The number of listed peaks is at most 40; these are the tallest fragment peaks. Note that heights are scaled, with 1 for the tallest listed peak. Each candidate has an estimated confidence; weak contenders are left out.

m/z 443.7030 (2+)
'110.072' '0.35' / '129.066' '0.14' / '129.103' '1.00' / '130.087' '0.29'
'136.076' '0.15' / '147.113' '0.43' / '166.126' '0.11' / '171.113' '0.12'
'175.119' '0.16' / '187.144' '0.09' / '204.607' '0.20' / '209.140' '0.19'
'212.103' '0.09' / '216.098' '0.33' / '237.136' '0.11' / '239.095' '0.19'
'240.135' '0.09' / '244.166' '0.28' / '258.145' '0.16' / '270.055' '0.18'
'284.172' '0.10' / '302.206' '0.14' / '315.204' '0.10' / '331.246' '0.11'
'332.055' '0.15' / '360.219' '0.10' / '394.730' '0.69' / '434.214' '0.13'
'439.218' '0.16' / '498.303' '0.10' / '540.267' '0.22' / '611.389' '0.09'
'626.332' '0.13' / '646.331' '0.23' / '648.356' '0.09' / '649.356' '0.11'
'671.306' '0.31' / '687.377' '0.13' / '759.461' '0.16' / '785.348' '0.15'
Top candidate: TNMTYEK, secure, 99%
Modifications: none | Elemental formula: C37H59N9O14S | Calculated monoisotopic mass: 885.3902 Da | Error: +1.4 ppm | Explained intensity: 40% | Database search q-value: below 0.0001 | Protein: Transcription factor ETV6 (ETV6, P41212) | Location: 387-393 | Observed mass: 885.391 Da
Peak identities: 129.103 (y_1-H2O); 130.087 (y_1-NH3); 136.076 (immonium Y); 147.113 (y_1); 216.098 (b_2); 258.145 (y_2-H2O); 439.218 (y_3); 540.267 (y_4); 671.306 (y_5); 785.348 (y_6)

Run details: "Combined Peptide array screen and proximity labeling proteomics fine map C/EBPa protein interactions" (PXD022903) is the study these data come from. Sample organism: Homo sapiens. Sample conditions: strain: NB4; material: cells; extract: neutravidin pulldown of biotinylated proteins; method: BioID, label-free DDA, Q Exactive HF-X. Protease for the digest: trypsin. Precursor fragmentation: HCD.